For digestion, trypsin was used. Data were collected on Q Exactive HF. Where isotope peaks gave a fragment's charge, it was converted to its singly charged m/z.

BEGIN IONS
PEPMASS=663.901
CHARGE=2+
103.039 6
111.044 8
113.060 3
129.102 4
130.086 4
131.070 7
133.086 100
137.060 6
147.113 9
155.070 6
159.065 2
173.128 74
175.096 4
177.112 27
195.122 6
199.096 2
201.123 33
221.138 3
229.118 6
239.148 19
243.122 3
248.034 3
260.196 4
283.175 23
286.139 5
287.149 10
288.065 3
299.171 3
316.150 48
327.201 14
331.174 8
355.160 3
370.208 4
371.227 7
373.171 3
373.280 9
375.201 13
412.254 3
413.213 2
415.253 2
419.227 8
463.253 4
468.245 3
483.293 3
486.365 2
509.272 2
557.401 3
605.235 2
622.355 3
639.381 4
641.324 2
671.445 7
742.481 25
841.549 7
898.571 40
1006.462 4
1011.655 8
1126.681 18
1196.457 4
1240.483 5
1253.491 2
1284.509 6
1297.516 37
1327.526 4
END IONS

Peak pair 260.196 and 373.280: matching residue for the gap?
Observed difference: 113.084. Matching residue: leucine or isoleucine (L/I). Residue mass: 113.084.

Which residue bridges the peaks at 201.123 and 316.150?
The spacing comes out at 115.027. That corresponds to aspartate (D), residue mass 115.027.

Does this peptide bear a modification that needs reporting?
No.

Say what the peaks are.
129.10: y1-H2O, 130.09: y1-NH3, 147.11: y1, 173.13: a2, 201.12: b2, 229.12: internal ID, 260.20: y2, 286.14: internal DLG, 299.17: internal NAI, 316.15: b3, 370.21: internal ANAI, 373.28: y3, 412.25: internal NAIL, 468.25: b5-H2O, 486.37: y4, 557.40: y5, 671.45: y6, 742.48: y7, 841.55: y8, 898.57: y9, 1011.66: y10, 1126.68: y11

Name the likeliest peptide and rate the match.
* SIDLGVANAILIK | confident

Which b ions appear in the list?
b2 and b3.

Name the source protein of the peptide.
Enolase (eno, P77972), residues 329 to 341.

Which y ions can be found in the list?
y1, y2, y3, y4, y5, y6, y7, y8, y9, y10 and y11.